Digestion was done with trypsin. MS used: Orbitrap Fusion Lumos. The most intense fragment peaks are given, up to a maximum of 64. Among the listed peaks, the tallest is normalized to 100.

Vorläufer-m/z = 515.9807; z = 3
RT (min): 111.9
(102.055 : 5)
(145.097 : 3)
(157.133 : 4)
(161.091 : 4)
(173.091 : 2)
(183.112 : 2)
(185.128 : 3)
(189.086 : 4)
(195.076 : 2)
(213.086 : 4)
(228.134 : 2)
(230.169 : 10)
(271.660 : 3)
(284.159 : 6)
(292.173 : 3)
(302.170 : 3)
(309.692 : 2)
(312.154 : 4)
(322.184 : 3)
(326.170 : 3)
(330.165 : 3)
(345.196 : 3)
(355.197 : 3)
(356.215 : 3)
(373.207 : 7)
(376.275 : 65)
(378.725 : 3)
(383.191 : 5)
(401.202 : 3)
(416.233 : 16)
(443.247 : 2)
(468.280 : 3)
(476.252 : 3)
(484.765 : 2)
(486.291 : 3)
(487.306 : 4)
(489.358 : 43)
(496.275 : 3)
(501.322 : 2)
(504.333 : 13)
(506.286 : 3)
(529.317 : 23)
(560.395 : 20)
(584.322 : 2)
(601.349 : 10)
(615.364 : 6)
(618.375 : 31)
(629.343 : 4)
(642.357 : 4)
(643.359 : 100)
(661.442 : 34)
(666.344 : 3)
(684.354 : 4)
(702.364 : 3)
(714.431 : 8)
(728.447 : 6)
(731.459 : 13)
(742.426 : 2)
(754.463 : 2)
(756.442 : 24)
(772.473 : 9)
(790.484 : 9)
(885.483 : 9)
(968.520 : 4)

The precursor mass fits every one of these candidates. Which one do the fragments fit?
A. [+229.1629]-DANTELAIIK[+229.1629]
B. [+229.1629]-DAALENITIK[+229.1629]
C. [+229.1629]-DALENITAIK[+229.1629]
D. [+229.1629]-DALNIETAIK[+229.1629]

[+229.1629]-DALNIETAIK[+229.1629], labeled D.

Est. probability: 0.99
Fragment assignments: imm. E at 102.055, int TA-CO at 145.097, int AL-CO at 157.133, int TA at 173.091, int AL at 185.128, int LN at 228.134, whole tag at 230.169, b(1)+ at 345.196, y(1)+ at 376.275, b(2)+ at 416.233, y(2)+ at 489.358, a(3)+ at 501.322, b(3)+ at 529.317, y(3)+ at 560.395, a(4)+ at 615.364, b(4)+ at 643.359, y(4)+ at 661.442, a(5)+ at 728.447, b(5)+ at 756.442, y(5)-H2O+ at 772.473, y(5)+ at 790.484, b(6)+ at 885.483, b(7)-H2O+ at 968.520